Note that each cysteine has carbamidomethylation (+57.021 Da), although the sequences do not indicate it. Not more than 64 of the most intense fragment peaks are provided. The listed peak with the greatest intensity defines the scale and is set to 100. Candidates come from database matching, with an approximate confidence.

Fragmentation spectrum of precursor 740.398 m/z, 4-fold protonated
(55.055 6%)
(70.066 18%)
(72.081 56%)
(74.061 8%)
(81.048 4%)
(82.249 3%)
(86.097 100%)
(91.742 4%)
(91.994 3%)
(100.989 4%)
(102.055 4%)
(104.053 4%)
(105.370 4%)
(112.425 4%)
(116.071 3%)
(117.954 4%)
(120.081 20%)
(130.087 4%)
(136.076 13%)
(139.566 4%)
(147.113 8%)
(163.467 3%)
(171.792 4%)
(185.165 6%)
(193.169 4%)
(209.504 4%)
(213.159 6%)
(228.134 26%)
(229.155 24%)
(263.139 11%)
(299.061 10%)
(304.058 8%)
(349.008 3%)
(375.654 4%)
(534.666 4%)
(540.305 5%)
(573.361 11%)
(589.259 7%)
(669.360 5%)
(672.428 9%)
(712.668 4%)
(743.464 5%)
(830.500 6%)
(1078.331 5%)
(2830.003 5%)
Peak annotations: 147.113 (y1 +K) | 74.061 (y1++) | 573.361 (y5) | 672.428 (y6 +V) | 743.464 (y7 +A) | 830.500 (y8 +S) | 228.134 (b2 +IN) | 669.360 (b7) | 130.087 (y1-NH3) | 185.165 (int LV-CO) | 213.159 (int LV) | 70.066 (imm(P)) | 72.081 (imm(V)) | 86.097 (imm(L/I)) | 102.055 (imm(E)) | 120.081 (imm(F))
Candidate sequences:
1. INPSGTVPTLVVGNDTFTDSISAVAEIIK (fairly confident)
Monoisotopic mass: 2957.5597 Da | Cleavages seen: 7 of 28 | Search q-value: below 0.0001 | Source protein: GST N-terminal domain-containing protein (CNAG_00139, J9VG04) | Neutral mass: 2957.563 Da

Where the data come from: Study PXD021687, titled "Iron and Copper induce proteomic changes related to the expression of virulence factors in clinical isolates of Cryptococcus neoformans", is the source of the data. The sample was obtained from Cryptococcus neoformans VNI. Sample conditions: strain: clinical isolate 2807 (VNI); material: cytoplasmic protein extract of yeast cells; medium: minimal medium. The peptides come from proteins digested with trypsin. These spectra were measured on Q Exactive HF.